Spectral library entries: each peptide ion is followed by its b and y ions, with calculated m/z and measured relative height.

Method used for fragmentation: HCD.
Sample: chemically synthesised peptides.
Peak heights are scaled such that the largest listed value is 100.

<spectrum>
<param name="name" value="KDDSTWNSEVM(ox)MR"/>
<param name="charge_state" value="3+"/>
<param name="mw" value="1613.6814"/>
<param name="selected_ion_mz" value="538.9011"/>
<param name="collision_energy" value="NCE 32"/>
<peaks>
  <ion MZ="175.119" int="22" assignment="y1"/>
  <ion MZ="227.101" int="3" assignment="y3^2"/>
  <ion MZ="244.129" int="11" assignment="b2"/>
  <ion MZ="276.635" int="11" assignment="y4^2"/>
  <ion MZ="306.159" int="22" assignment="y2"/>
  <ion MZ="359.156" int="13" assignment="b3"/>
  <ion MZ="367.161" int="7" assignment="b6^2"/>
  <ion MZ="384.673" int="5" assignment="y6^2"/>
  <ion MZ="424.183" int="5" assignment="b7^2"/>
  <ion MZ="446.188" int="9" assignment="b4"/>
  <ion MZ="453.195" int="56" assignment="y3"/>
  <ion MZ="467.699" int="6" assignment="b8^2"/>
  <ion MZ="547.236" int="53" assignment="b5"/>
  <ion MZ="552.263" int="100" assignment="y4"/>
  <ion MZ="681.306" int="42" assignment="y5"/>
  <ion MZ="733.315" int="28" assignment="b6"/>
  <ion MZ="768.338" int="52" assignment="y6"/>
  <ion MZ="847.358" int="20" assignment="b7"/>
  <ion MZ="882.381" int="20" assignment="y7"/>
  <ion MZ="934.390" int="4" assignment="b8"/>
  <ion MZ="1063.433" int="5" assignment="b9"/>
</peaks>
</spectrum>

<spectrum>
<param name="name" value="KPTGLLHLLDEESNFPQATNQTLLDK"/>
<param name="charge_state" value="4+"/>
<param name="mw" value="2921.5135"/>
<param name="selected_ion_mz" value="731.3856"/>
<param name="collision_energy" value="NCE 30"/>
<peaks>
  <ion MZ="147.113" int="7" assignment="y1"/>
  <ion MZ="226.155" int="6" assignment="b2"/>
  <ion MZ="262.140" int="15" assignment="y2"/>
  <ion MZ="374.229" int="5" assignment="b7^2"/>
  <ion MZ="375.224" int="11" assignment="y3"/>
  <ion MZ="430.771" int="6" assignment="b8^2"/>
  <ion MZ="466.756" int="1" assignment="y8^2"/>
  <ion MZ="478.593" int="1" assignment="b13^3"/>
  <ion MZ="487.313" int="4" assignment="b9^2"/>
  <ion MZ="488.308" int="8" assignment="y4"/>
  <ion MZ="497.308" int="2" assignment="b5"/>
  <ion MZ="544.827" int="13" assignment="b10^2"/>
  <ion MZ="565.630" int="5" assignment="b15^3"/>
  <ion MZ="566.304" int="2" assignment="y10^2"/>
  <ion MZ="589.356" int="9" assignment="y5"/>
  <ion MZ="609.348" int="19" assignment="b11^2"/>
  <ion MZ="610.392" int="6" assignment="b6"/>
  <ion MZ="614.830" int="79" assignment="y11^2"/>
  <ion MZ="664.346" int="2" assignment="b18^3"/>
  <ion MZ="673.869" int="35" assignment="b12^2"/>
  <ion MZ="688.364" int="7" assignment="y12^2"/>
  <ion MZ="717.385" int="34" assignment="b13^2"/>
  <ion MZ="747.451" int="7" assignment="b7"/>
  <ion MZ="774.407" int="100" assignment="b14^2"/>
  <ion MZ="831.457" int="18" assignment="y7"/>
  <ion MZ="847.941" int="71" assignment="b15^2"/>
  <ion MZ="860.535" int="5" assignment="b8"/>
  <ion MZ="896.467" int="2" assignment="b16^2"/>
  <ion MZ="932.505" int="34" assignment="y8"/>
  <ion MZ="960.497" int="5" assignment="b17^2"/>
  <ion MZ="973.619" int="6" assignment="b9"/>
  <ion MZ="996.015" int="3" assignment="b18^2"/>
  <ion MZ="1003.542" int="42" assignment="y9"/>
  <ion MZ="1088.646" int="4" assignment="b10"/>
  <ion MZ="1131.600" int="12" assignment="y10"/>
  <ion MZ="1217.689" int="1" assignment="b11"/>
  <ion MZ="1228.653" int="30" assignment="y11"/>
  <ion MZ="1346.731" int="1" assignment="b12"/>
</peaks>
</spectrum>

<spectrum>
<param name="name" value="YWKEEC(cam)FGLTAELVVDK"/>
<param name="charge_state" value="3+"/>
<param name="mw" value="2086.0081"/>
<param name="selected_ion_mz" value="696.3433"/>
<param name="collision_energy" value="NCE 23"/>
<peaks>
  <ion MZ="147.113" int="14" assignment="y1"/>
  <ion MZ="350.150" int="14" assignment="b2"/>
  <ion MZ="361.208" int="14" assignment="y3"/>
  <ion MZ="437.748" int="29" assignment="y8^2"/>
  <ion MZ="550.729" int="14" assignment="b8^2"/>
  <ion MZ="573.361" int="14" assignment="y5"/>
  <ion MZ="607.271" int="29" assignment="b9^2"/>
  <ion MZ="657.795" int="29" assignment="b10^2"/>
  <ion MZ="702.403" int="43" assignment="y6"/>
  <ion MZ="773.440" int="57" assignment="y7"/>
  <ion MZ="869.440" int="43" assignment="y15^2"/>
  <ion MZ="874.488" int="100" assignment="y8"/>
  <ion MZ="962.480" int="14" assignment="y16^2"/>
  <ion MZ="1044.594" int="29" assignment="y10"/>
  <ion MZ="1100.451" int="29" assignment="b8"/>
</peaks>
</spectrum>

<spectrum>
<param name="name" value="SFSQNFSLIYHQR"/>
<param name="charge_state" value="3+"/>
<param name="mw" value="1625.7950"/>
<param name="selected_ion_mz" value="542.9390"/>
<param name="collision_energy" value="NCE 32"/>
<peaks>
  <ion MZ="175.119" int="12" assignment="y1"/>
  <ion MZ="220.622" int="6" assignment="y3^2"/>
  <ion MZ="235.108" int="43" assignment="b2"/>
  <ion MZ="302.154" int="10" assignment="y4^2"/>
  <ion MZ="303.178" int="21" assignment="y2"/>
  <ion MZ="322.140" int="4" assignment="b3"/>
  <ion MZ="358.696" int="8" assignment="y5^2"/>
  <ion MZ="415.238" int="6" assignment="y6^2"/>
  <ion MZ="440.236" int="43" assignment="y3"/>
  <ion MZ="458.754" int="14" assignment="y7^2"/>
  <ion MZ="532.288" int="18" assignment="y8^2"/>
  <ion MZ="564.241" int="4" assignment="b5"/>
  <ion MZ="589.309" int="26" assignment="y9^2"/>
  <ion MZ="603.300" int="100" assignment="y4"/>
  <ion MZ="653.339" int="7" assignment="y10^2"/>
  <ion MZ="696.855" int="51" assignment="y11^2"/>
  <ion MZ="716.384" int="66" assignment="y5"/>
  <ion MZ="770.389" int="2" assignment="y12^2"/>
  <ion MZ="829.468" int="40" assignment="y6"/>
  <ion MZ="916.500" int="75" assignment="y7"/>
  <ion MZ="1063.568" int="28" assignment="y8"/>
  <ion MZ="1177.611" int="36" assignment="y9"/>
</peaks>
</spectrum>

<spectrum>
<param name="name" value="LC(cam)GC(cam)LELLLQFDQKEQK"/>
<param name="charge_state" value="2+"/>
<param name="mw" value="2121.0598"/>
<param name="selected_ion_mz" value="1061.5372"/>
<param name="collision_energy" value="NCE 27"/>
<peaks>
  <ion MZ="275.171" int="17" assignment="y2"/>
  <ion MZ="491.174" int="17" assignment="b4"/>
  <ion MZ="660.367" int="50" assignment="y5"/>
  <ion MZ="733.301" int="33" assignment="b6"/>
  <ion MZ="775.394" int="33" assignment="y6"/>
  <ion MZ="846.385" int="50" assignment="b7"/>
  <ion MZ="922.463" int="50" assignment="y7"/>
  <ion MZ="924.980" int="67" assignment="y15^2"/>
  <ion MZ="959.469" int="50" assignment="b8"/>
  <ion MZ="1004.995" int="17" assignment="y16^2"/>
  <ion MZ="1050.521" int="67" assignment="y8"/>
  <ion MZ="1072.553" int="33" assignment="b9"/>
  <ion MZ="1163.605" int="100" assignment="y9"/>
  <ion MZ="1276.690" int="67" assignment="y10"/>
  <ion MZ="1389.774" int="50" assignment="y11"/>
  <ion MZ="1518.816" int="33" assignment="y12"/>
</peaks>
</spectrum>

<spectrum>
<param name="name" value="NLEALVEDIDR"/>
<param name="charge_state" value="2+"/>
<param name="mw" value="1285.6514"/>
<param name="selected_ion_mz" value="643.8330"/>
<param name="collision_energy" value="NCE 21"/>
<peaks>
  <ion MZ="175.119" int="5" assignment="y1"/>
  <ion MZ="228.134" int="99" assignment="b2"/>
  <ion MZ="290.146" int="8" assignment="y2"/>
  <ion MZ="324.153" int="1" assignment="y5^2"/>
  <ion MZ="357.177" int="51" assignment="b3"/>
  <ion MZ="403.230" int="5" assignment="y3"/>
  <ion MZ="428.214" int="50" assignment="b4"/>
  <ion MZ="518.257" int="20" assignment="y4"/>
  <ion MZ="530.269" int="7" assignment="y9^2"/>
  <ion MZ="541.298" int="44" assignment="b5"/>
  <ion MZ="586.812" int="9" assignment="y10^2"/>
  <ion MZ="640.366" int="28" assignment="b6"/>
  <ion MZ="647.299" int="74" assignment="y5"/>
  <ion MZ="746.368" int="93" assignment="y6"/>
  <ion MZ="769.409" int="5" assignment="b7"/>
  <ion MZ="859.452" int="64" assignment="y7"/>
  <ion MZ="884.436" int="3" assignment="b8"/>
  <ion MZ="930.489" int="86" assignment="y8"/>
  <ion MZ="997.520" int="3" assignment="b9"/>
  <ion MZ="1059.532" int="100" assignment="y9"/>
  <ion MZ="1112.547" int="1" assignment="b10"/>
</peaks>
</spectrum>